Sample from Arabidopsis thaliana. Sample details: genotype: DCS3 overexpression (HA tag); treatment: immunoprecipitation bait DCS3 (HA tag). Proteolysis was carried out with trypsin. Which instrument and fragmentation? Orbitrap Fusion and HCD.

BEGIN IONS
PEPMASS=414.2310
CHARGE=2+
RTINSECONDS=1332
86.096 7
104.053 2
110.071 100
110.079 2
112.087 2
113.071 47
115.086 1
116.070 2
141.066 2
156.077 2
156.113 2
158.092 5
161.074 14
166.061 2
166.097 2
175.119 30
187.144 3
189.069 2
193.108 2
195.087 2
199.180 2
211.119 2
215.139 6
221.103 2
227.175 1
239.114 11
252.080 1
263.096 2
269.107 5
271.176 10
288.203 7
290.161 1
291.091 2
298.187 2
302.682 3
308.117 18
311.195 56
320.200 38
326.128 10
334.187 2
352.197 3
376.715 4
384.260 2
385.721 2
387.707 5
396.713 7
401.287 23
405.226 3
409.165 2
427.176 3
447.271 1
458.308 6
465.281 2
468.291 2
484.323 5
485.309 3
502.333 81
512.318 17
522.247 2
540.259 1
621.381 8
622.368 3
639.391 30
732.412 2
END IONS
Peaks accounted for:
175.119	y1 +R
288.203	y2 +I
401.287	y3 +L
502.333	y4 +T
639.391	y5 +H
320.200	y5^2
385.721	y6^2 +M
189.069	b2 +GM
326.128	b3 +H
427.176	b4 +T
540.259	b5 +L
158.092	y1-17
271.176	y2-17
384.260	y3-17
484.323	y4-18
485.309	y4-17
621.381	y5-18
622.368	y5-17
311.195	y5-18^2
376.715	y6-18^2
308.117	b3-18
409.165	b4-18
522.247	b5-18
161.074	a2
405.226	parent-18^2
187.144	internal TL-28
199.180	internal LI-28
211.119	internal HT-28
215.139	internal TL
221.103	internal HT-18
227.175	internal LI
239.114	internal HT
269.107	internal MH
334.187	internal HTL-18
352.197	internal HTL
465.281	internal HTLI
86.096	L/I immonium
104.053	M immonium
110.071	H immonium
112.087	R-17 immonium
Rank 1: GMHTLIR
Assignment confidence: very high
Alternatives: none close
Molecular formula: C35H62N12O9S; Monoisotopic mass: 826.4483 Da; Cleavages seen: 6 of 6; Observed mass: 826.447 Da